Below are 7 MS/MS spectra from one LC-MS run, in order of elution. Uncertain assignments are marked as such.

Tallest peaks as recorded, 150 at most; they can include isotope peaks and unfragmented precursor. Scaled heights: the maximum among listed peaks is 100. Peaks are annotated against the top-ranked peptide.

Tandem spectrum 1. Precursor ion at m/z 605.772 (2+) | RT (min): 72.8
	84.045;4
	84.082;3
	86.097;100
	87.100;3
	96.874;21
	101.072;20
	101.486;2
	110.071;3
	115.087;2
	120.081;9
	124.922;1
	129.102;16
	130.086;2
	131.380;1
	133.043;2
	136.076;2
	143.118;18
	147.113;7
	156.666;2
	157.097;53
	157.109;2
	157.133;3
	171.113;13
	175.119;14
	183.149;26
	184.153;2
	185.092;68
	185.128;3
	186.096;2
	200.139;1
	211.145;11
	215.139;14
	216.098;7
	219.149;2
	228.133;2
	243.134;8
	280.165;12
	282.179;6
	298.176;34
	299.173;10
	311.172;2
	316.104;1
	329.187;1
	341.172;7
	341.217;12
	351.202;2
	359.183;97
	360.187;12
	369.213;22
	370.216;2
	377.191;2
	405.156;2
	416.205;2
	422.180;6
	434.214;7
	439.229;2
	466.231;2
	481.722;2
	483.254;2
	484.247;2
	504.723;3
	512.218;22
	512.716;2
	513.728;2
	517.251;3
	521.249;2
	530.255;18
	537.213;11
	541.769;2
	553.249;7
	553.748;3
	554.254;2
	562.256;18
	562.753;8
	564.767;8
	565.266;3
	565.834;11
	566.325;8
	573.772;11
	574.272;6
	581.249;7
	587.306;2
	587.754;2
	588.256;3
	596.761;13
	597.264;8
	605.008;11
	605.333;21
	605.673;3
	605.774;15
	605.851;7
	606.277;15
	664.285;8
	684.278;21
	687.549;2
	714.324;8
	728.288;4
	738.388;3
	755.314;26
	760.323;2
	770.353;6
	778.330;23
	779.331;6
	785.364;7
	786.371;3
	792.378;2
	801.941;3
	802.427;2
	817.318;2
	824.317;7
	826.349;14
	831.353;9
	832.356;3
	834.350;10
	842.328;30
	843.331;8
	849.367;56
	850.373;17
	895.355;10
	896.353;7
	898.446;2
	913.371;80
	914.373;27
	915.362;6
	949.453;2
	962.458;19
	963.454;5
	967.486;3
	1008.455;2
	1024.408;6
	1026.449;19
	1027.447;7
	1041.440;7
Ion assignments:
immonium L/I	86.10
immonium L/I isotope	87.10
a2	157.10
y1-H2O	157.11
int IA-CO	157.13
y1	175.12
int PI-CO	183.15
int PI-CO isotope	184.15
b2	185.09
int IA	185.13
b2 isotope	186.10
int PI	211.15
b3-H2O	280.17
int PIA	282.18
b3	298.18
int IAN	299.17
a4	341.22
b4-H2O	351.20
y2-H2O	359.18
y2-H2O isotope	360.19
b4	369.21
b4 isotope	370.22
y2	377.19
y3-H2O	416.21
y3	434.21
b5-NH3	466.23
b5	483.25
y8^2+	513.73
y9^2+	562.26
y9^2+ isotope	562.75
p-H2O^2+	596.76
p-H2O^2+ isotope	597.26
p^2+	605.77
p^2+ isotope	606.28
y5	728.29
b8-NH3	817.32
b8	834.35
y6	842.33
y6 isotope	843.33
y7	913.37
y7 isotope	914.37
y8	1026.45
y8 isotope	1027.45
Candidate sequences:
* SPIANMM[Dioxidation]GW[Oxidation]R (confidence 80%)
* SPIANM[Oxidation]M[Dioxidation]GWR (confidence 5%)
The peaks do not settle the modification site.
Precursor neutral mass: 1209.529 Da

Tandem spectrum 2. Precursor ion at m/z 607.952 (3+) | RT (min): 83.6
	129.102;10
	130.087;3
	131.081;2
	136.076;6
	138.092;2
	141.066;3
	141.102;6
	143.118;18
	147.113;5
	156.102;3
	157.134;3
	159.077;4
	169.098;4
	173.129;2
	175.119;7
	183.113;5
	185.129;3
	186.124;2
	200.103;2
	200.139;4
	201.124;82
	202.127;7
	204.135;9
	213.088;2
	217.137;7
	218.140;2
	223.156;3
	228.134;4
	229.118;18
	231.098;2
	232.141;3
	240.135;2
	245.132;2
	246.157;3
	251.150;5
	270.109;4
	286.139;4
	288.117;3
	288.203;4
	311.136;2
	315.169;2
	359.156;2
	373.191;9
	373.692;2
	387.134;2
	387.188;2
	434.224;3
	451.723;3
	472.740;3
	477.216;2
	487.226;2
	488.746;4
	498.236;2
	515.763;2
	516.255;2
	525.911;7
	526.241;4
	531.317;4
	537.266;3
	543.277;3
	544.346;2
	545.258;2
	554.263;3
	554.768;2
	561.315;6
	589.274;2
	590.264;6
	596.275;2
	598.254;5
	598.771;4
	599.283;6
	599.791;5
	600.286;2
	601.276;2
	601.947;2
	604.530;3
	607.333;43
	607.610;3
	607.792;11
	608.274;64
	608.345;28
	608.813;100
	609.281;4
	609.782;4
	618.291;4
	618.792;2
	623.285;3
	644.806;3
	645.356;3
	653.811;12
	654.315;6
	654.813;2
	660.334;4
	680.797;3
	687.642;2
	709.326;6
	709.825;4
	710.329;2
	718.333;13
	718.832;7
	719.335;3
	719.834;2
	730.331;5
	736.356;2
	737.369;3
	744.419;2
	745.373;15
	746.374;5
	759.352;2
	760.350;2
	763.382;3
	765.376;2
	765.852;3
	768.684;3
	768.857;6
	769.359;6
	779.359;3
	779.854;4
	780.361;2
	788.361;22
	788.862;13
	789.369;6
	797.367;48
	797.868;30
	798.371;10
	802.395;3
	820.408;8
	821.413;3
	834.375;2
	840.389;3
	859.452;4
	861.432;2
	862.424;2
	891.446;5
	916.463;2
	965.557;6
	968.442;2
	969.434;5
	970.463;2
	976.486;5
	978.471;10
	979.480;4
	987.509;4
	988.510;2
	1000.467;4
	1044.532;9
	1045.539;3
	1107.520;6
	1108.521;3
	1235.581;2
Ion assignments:
y1-H2O	129.10
y1-NH3	130.09
int GT-CO	131.08
int GT-H2O	141.07
y1	147.11
int GT	159.08
int AQ	200.10
a2	201.12
a2 isotope	202.13
int TE-H2O	213.09
b2	229.12
int TE	231.10
int GTE-H2O	270.11
b3	286.14
int GTE	288.12
int GTEA	359.16
y6-H2O^2+	373.19
y6-H2O^2+ isotope	373.69
b4	387.19
y10-H2O^2+	545.26
y10^2+	554.26
y10^2+ isotope	554.77
y5	561.32
p-H2O^3+	601.95
y11-NH3^2+	609.78
y11^2+	618.29
y11^2+ isotope	618.79
y12-H2O^2+	644.81
y12^2+	653.81
y12^2+ isotope	654.32
y12^2+ 2nd isotope	654.81
y13-H2O^2+	709.33
y13-H2O^2+ isotope	709.83
y13-H2O^2+ 2nd isotope	710.33
y13^2+	718.33
y13^2+ isotope	718.83
y13^2+ 2nd isotope	719.34
y13^2+ 3rd isotope	719.83
y6-H2O	745.37
y6-H2O isotope	746.37
y14-NH3^2+	760.35
y6	763.38
y14^2+	768.86
y14^2+ isotope	769.36
y15-H2O^2+	788.36
y15-H2O^2+ isotope	788.86
y15-H2O^2+ 2nd isotope	789.37
y15^2+	797.37
y15^2+ isotope	797.87
y15^2+ 2nd isotope	798.37
y7-H2O	802.40
y7	820.41
y7 isotope	821.41
y8	891.45
y9	978.47
y9 isotope	979.48
y10	1107.52
y10 isotope	1108.52
y11	1235.58
Candidate sequences:
* DLGTEAQESAGW[Oxidation]GSNRK (confidence 90%)
Calculated mass: 1820.8289 Da
Explained intensity: 46%
Backbone bonds with an ion: 12 of 16
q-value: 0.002
Precursor neutral mass: 1820.834 Da

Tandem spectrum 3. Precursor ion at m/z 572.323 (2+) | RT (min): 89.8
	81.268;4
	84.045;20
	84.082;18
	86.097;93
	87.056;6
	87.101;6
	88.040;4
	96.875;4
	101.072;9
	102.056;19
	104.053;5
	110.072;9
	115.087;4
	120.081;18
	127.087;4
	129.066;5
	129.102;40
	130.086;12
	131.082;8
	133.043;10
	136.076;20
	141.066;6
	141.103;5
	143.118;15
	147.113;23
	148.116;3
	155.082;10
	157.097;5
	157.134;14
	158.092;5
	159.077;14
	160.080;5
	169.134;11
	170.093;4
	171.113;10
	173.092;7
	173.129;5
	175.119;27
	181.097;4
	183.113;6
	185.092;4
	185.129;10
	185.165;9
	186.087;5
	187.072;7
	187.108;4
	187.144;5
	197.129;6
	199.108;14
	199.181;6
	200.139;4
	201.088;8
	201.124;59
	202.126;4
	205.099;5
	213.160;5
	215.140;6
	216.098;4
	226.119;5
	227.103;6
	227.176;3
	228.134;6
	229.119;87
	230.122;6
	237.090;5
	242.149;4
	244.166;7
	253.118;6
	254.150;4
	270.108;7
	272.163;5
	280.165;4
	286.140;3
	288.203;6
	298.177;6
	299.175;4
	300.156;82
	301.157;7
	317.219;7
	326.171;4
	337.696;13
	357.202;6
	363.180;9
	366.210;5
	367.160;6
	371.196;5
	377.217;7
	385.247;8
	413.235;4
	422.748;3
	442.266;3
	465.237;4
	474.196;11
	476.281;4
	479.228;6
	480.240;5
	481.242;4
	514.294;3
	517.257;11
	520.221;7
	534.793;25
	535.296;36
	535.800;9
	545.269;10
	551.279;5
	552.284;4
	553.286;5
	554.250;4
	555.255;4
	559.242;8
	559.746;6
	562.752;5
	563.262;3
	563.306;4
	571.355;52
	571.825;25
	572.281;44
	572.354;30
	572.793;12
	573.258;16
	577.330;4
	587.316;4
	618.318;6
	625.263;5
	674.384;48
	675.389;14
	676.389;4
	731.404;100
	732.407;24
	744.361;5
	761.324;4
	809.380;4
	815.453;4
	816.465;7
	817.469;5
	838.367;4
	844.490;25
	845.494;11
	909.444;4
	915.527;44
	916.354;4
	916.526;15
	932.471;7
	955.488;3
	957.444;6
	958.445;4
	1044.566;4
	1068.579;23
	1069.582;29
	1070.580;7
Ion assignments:
immonium E-H2O	84.05
immonium L/I	86.10
immonium L/I isotope	87.10
immonium E	102.06
int GP-CO	127.09
int LG-CO	143.12
int GP	155.08
int AL-CO	157.13
y1-NH3	158.09
int LG	171.11
int EA-CO	173.09
y1	175.12
int PT-H2O	181.10
int AL	185.13
int PT	199.11
int EA	201.09
a2	201.12
a2 isotope	202.13
b2	229.12
b2 isotope	230.12
int ALG	242.15
a3	272.16
y5-H2O^2+	280.17
int PTV	298.18
b3	300.16
b3 isotope	301.16
y6^2+	337.70
y7-H2O^2+	357.20
y7^2+	366.21
int EALG	371.20
y3	377.22
y8^2+	422.75
y4	476.28
y5	577.33
y6	674.38
y6 isotope	675.39
y6 2nd isotope	676.39
y7	731.40
y7 isotope	732.41
y8	844.49
y8 isotope	845.49
y9	915.53
y9 isotope	916.53
y10	1044.57
Candidate sequences:
* VEALGPTVTTR (confidence 99%)
Calculated mass: 1142.6295 Da
Explained intensity: 48%
Backbone bonds with an ion: 9 of 10
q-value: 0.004
Precursor neutral mass: 1142.631 Da

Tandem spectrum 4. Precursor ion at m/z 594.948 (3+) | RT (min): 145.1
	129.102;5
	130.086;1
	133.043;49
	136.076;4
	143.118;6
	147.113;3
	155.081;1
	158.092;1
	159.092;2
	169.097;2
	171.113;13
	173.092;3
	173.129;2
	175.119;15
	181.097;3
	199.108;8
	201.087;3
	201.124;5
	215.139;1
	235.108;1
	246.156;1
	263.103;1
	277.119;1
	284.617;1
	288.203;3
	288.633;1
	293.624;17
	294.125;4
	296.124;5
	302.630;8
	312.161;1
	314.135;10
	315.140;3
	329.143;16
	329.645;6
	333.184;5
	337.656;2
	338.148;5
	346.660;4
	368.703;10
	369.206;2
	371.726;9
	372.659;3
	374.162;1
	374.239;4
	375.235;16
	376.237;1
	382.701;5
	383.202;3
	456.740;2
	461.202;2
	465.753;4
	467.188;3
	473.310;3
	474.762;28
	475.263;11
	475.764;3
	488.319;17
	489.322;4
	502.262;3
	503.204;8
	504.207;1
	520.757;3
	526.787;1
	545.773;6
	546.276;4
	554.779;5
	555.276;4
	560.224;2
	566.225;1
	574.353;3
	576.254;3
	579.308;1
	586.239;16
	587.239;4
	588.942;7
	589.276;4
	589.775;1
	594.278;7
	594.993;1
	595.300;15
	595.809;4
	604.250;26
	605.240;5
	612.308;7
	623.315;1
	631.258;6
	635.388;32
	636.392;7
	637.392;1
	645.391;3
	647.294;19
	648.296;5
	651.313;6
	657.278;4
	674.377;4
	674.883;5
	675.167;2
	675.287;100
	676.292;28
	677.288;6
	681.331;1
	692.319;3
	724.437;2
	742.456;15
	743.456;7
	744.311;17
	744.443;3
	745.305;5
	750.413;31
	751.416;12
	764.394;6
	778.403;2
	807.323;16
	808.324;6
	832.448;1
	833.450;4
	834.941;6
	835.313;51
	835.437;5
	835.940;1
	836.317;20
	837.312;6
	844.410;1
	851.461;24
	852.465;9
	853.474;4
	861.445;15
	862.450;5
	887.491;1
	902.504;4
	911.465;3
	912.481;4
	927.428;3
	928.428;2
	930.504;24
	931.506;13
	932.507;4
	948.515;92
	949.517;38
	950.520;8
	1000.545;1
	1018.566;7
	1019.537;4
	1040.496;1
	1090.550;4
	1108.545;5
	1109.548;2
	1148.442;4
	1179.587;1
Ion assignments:
immonium C(cam)	133.04
int TA-H2O	155.08
y1-NH3	158.09
int PT-CO	171.11
int TA	173.09
int LS-CO	173.13
y1	175.12
int PT-H2O	181.10
int PT	199.11
int LS	201.12
int DF-CO	235.11
int DF	263.10
y2	288.20
b4-H2O^2+	293.62
b4-H2O^2+ isotope	294.13
int PTD-H2O	296.12
b4^2+	302.63
int PTD	314.14
int PTD isotope	315.14
b5-H2O^2+	329.14
b5-H2O^2+ isotope	329.65
b5^2+	338.15
b2	374.16
y3	375.24
y3 isotope	376.24
int PTDF	461.20
y8-H2O^2+	465.75
y8^2+	474.76
y8^2+ isotope	475.26
y8^2+ 2nd isotope	475.76
y4	488.32
y4 isotope	489.32
b3	503.20
b3 isotope	504.21
y9-H2O^2+	545.77
y9-H2O^2+ isotope	546.28
y9^2+	554.78
y9^2+ isotope	555.28
a4	576.25
b4-H2O	586.24
b4-H2O isotope	587.24
p-H2O^3+	588.94
p-H2O^3+ isotope	589.28
b4	604.25
y5	635.39
y5 isotope	636.39
y5 2nd isotope	637.39
a5	647.29
a5 isotope	648.30
b5-H2O	657.28
b5	675.29
b5 isotope	676.29
y6	750.41
y6 isotope	751.42
a6	807.32
a6 isotope	808.32
y7-H2O	833.45
b6	835.31
b6 isotope	836.32
b6 2nd isotope	837.31
y7	851.46
y7 isotope	852.47
y7 2nd isotope	853.47
y8-H2O	930.50
y8-H2O isotope	931.51
y8-H2O 2nd isotope	932.51
y8	948.52
y8 isotope	949.52
y8 2nd isotope	950.52
y9	1108.55
y9 isotope	1109.55
b9	1148.44
y10	1179.59
Candidate sequences:
* [Carbamidomethyl]-RC[Carbamidomethyl]ETAC[Carbamidomethyl]PTDFLSIR (confidence 90%)
Calculated mass: 1781.8189 Da
Explained intensity: 75%
Backbone bonds with an ion: 12 of 13
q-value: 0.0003
Precursor neutral mass: 1781.822 Da

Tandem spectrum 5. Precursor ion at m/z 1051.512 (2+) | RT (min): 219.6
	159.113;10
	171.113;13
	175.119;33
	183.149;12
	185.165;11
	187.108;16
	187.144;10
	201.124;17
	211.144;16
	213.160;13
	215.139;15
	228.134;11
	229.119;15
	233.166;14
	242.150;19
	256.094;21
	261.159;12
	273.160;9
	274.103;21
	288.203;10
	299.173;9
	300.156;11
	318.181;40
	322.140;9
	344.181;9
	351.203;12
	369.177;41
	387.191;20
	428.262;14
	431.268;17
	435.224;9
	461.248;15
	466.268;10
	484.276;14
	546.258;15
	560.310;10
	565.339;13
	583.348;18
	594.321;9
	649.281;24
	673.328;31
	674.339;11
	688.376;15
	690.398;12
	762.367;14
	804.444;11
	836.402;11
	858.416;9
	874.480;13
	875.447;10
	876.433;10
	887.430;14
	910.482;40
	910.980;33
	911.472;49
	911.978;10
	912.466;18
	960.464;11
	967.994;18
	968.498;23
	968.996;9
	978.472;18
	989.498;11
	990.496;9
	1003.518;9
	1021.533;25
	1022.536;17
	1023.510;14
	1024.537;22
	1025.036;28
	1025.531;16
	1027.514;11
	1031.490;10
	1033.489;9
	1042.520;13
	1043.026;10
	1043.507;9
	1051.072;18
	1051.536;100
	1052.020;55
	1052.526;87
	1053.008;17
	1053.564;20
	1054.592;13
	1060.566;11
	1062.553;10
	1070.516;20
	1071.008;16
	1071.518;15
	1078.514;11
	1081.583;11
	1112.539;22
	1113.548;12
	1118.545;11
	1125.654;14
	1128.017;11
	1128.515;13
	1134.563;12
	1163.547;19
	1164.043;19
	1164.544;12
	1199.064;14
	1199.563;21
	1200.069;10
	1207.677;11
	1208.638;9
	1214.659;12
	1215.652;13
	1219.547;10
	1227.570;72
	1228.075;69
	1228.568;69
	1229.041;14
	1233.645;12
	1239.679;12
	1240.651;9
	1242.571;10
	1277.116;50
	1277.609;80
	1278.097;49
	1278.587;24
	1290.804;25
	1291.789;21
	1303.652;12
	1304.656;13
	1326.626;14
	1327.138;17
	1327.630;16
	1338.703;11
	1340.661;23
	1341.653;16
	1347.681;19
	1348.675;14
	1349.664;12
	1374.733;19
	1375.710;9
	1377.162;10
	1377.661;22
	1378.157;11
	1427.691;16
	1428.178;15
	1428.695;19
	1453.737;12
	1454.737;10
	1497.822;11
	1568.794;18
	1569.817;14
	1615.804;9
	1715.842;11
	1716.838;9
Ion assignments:
y2-NH3	187.11
b2-H2O	256.09
b2	274.10
y3	351.20
b3-H2O	369.18
b3	387.19
y5	594.32
b5	649.28
b6	762.37
y15^2+	858.42
b7	875.45
y8	911.47
b17^2+	978.47
p-H2O^2+	1042.52
p-H2O^2+ isotope	1043.03
y10	1112.54
y10 isotope	1113.55
y11	1227.57
y11 isotope	1228.57
y12	1340.66
y12 isotope	1341.65
y13	1453.74
y13 isotope	1454.74
y14	1568.79
y15	1715.84
y15 isotope	1716.84
Candidate sequences:
* [Carbamidomethyl]-DTLFDLLDSNPGYKDFGK (confidence 55%)
* D[Carbamidomethyl]TLFDLLDSNPGYKDFGK (confidence 15%)
The peaks do not settle the modification site.
Precursor neutral mass: 2101.009 Da

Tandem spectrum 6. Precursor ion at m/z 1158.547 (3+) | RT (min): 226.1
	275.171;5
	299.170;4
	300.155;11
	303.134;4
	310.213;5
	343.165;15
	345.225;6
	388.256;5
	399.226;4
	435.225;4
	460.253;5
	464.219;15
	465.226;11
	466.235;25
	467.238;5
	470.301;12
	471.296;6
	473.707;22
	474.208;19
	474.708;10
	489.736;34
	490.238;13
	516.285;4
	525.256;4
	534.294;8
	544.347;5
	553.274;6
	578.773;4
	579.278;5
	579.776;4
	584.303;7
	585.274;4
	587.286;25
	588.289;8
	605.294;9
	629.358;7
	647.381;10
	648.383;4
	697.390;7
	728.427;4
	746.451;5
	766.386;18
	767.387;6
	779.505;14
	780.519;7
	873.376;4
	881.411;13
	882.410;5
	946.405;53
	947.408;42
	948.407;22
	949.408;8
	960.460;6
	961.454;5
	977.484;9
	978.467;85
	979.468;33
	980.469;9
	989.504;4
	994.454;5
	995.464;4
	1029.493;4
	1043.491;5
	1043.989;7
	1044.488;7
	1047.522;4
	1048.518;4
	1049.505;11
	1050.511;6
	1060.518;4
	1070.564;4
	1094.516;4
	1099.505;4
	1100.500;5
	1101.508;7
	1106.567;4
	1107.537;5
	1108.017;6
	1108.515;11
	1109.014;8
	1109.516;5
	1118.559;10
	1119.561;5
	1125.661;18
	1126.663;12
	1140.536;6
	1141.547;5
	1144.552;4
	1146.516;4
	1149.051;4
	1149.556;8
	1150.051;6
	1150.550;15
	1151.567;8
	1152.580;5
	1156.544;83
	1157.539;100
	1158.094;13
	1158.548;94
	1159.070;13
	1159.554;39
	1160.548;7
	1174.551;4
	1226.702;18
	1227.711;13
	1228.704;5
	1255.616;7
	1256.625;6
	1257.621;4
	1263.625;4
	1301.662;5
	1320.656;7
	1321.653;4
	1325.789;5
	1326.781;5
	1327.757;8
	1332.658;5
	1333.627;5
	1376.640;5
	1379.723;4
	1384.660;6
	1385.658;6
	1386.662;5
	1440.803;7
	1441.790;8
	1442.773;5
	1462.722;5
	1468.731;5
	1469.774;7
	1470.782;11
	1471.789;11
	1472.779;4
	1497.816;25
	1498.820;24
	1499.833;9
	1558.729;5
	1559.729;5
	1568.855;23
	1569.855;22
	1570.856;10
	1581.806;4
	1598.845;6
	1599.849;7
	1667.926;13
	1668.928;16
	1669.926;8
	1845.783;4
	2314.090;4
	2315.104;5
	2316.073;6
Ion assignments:
y3	345.23
y4	460.25
y8^2+	473.71
y8^2+ isotope	474.21
y8^2+ 2nd isotope	474.71
y10^2+	578.77
y10^2+ isotope	579.28
y10^2+ 2nd isotope	579.78
y8	946.41
y8 isotope	947.41
y8 2nd isotope	948.41
y8 3rd isotope	949.41
y10	1156.54
y10 isotope	1157.54
y10 2nd isotope	1158.55
y10 3rd isotope	1159.55
y11	1255.62
y11 isotope	1256.63
y11 2nd isotope	1257.62
y12	1384.66
y12 isotope	1385.66
y12 2nd isotope	1386.66
Candidate sequences:
* LDIPLVSM[Oxidation]LDTNC[Carbamidomethyl]DPDLC[Carbamidomethyl]EVPIPC[Carbamidomethyl]NDDAVR selected as M+1 (confidence 50%)
* LDIPLVSM[Oxidation]LDTN[Deamidated]C[Carbamidomethyl]DPDLC[Carbamidomethyl]EVPIPC[Carbamidomethyl]NDDAVR (confidence 5%)
Deamidation and a 13C precursor both add about 1 Da.
Precursor neutral mass: 3472.619 Da (M+1 peak)

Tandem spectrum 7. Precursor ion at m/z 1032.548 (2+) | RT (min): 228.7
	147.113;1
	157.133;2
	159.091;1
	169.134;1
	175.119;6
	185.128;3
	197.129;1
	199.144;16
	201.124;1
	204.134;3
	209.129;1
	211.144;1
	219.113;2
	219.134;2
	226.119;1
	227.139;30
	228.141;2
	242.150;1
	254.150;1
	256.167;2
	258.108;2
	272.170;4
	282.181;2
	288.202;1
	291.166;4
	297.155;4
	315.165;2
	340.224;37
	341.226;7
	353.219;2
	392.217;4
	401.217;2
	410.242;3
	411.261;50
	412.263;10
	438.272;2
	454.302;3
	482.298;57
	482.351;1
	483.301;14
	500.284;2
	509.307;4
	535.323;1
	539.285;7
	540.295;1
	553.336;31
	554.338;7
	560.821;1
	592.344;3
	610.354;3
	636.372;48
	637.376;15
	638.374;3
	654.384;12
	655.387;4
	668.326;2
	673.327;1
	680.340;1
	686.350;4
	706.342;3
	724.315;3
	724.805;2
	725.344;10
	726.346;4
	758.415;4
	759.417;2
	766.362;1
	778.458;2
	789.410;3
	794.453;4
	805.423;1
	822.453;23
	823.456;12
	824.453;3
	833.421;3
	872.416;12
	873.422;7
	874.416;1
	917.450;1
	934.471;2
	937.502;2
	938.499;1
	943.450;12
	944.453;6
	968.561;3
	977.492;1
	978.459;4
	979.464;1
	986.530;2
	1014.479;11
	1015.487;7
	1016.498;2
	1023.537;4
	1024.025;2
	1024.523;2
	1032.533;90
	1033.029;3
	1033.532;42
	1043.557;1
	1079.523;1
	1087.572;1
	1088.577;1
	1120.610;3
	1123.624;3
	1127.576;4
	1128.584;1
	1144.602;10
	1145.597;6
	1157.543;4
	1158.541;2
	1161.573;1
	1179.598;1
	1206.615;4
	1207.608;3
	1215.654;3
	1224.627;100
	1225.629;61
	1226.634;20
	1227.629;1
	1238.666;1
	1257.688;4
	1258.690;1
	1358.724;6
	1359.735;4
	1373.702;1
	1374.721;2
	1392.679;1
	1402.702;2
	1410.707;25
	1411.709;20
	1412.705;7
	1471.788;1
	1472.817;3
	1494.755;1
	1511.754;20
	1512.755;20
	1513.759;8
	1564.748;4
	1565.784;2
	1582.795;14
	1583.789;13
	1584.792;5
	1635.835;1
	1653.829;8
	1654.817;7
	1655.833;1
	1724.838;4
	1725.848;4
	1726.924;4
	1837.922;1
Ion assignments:
y1	147.11
int LA-CO	157.13
immonium W	159.09
int LA	185.13
a2	199.14
y2	204.13
b2-H2O	209.13
int PL	211.14
int AF	219.11
b2	227.14
b2 isotope	228.14
int LAA	256.17
int PLA	282.18
y3	291.17
int AAAT	315.17
b3	340.22
b3 isotope	341.23
int PLAA	353.22
y4	392.22
b4	411.26
b4 isotope	412.26
a5	454.30
b5	482.30
b5 isotope	483.30
int PLAAF	500.28
b6-H2O	535.32
y5	539.29
b6	553.34
b6 isotope	554.34
b7-H2O	636.37
b7-H2O isotope	637.38
b7-H2O 2nd isotope	638.37
b7	654.38
b7 isotope	655.39
y6	668.33
y7	725.34
y7 isotope	726.35
b8-H2O	822.45
b8-H2O isotope	823.46
b8-H2O 2nd isotope	824.45
y8	872.42
y8 isotope	873.42
y9	943.45
y9 isotope	944.45
y10	1014.48
y10 isotope	1015.49
y10 2nd isotope	1016.50
p-H2O^2+	1023.54
p-NH3^2+	1024.03
p-NH3^2+ isotope	1024.52
y11	1127.58
y11 isotope	1128.58
y12-H2O	1206.62
y12-H2O isotope	1207.61
y12	1224.63
y12 isotope	1225.63
y12 2nd isotope	1226.63
y12 3rd isotope	1227.63
y13	1410.71
y13 isotope	1411.71
y13 2nd isotope	1412.71
y14	1511.75
y14 isotope	1512.76
y14 2nd isotope	1513.76
y15	1582.80
y15 isotope	1583.79
y15 2nd isotope	1584.79
y16-H2O	1635.84
y16	1653.83
Candidate sequences:
* [Delta:H(2)C(2)]-SLLAAATWPLAAFGEFTSGK (confidence 90%)
Calculated mass: 2063.0728 Da
Explained intensity: 72%
Backbone bonds with an ion: 18 of 19
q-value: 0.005
Precursor neutral mass: 2063.081 Da

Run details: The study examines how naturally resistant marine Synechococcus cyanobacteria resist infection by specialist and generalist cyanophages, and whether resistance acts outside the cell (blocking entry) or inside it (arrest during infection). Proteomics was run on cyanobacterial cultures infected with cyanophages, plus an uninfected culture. Sample details: organism: Synechococcus; treatment: cyanophage infection. The digest was prepared with trypsin. Instrument used: Q Exactive. Fragmentation used: HCD.